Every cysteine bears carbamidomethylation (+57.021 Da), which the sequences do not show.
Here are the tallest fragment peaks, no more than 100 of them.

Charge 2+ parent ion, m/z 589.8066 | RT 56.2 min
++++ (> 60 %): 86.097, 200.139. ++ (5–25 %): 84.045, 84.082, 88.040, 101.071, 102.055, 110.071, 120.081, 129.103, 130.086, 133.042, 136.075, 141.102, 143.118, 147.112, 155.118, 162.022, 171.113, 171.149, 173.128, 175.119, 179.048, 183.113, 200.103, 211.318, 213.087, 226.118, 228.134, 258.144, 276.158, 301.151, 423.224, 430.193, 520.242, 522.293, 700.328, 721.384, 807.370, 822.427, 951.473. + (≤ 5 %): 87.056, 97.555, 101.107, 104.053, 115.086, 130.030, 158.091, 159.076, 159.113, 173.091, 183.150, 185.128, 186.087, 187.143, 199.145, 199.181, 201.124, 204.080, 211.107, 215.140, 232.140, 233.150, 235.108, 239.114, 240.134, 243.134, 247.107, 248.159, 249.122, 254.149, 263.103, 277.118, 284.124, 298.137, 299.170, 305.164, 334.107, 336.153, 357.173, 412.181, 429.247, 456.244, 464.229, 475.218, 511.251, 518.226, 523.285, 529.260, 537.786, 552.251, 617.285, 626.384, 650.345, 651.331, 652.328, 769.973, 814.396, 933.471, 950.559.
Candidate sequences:
- NIETAQVFEK (prob. 0.99)
Modifications: none; Elemental formula: C52H83N13O18; Mass error: +0.6 ppm; Share of listed intensity explained: 57%; Cleavages seen: 8 of 9; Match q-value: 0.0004; Neutral mass: 1177.599 Da; Residues the ladder does not order: N1-I2
Ion assignments:
| m/z | ion |
|---|---|
| 147.11 | y1+ |
| 276.16 | y2+ |
| 423.22 | y3+ |
| 522.29 | y4+ |
| 650.35 | y5+ |
| 721.38 | y6+ |
| 822.43 | y7+ |
| 951.47 | y8+ |
| 228.13 | b2+ |
| 357.17 | b3+ |
| 529.26 | b5+ |
| 129.10 | y1-H2O+ |
| 130.09 | y1-NH3+ |
| 258.14 | y2-H2O+ |
| 933.47 | y8-H2O+ |
| 211.11 | b2-NH3+ |
| 511.25 | b5-H2O+ |
| 87.06 | a1+ |
| 200.14 | a2+ |
| 173.09 | internal TA |
| 200.10 | internal AQ |
| 215.14 | internal IE-CO |
| 243.13 | internal IE |
| 249.12 | internal FE-CO |
| 277.12 | internal FE |
| 299.17 | internal AQV |
| 301.15 | internal TAQ |
| 430.19 | internal ETAQ |
| 84.05 | immonium E-H2O |
| 84.08 | immonium K-NH3 |
| 86.10 | immonium L/I |
| 101.07 | immonium Q |
| 101.11 | immonium K |
| 102.06 | immonium E |
| 120.08 | immonium F |

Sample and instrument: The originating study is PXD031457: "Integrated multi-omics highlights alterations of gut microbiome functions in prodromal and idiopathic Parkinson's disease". Fecal proteins reduced (DTT), alkylated (iodoacetamide), SP3 bead clean-up, trypsin digestion, two peptide elution fractions; nanoLC on Acclaim PepMap C18 coupled via TriVersa NanoMate to Q Exactive HF, full MS 350-1550 m/z at 120,000 resolution, label-free. Digestion: trypsin. Instrument for these spectra: Q Exactive HF.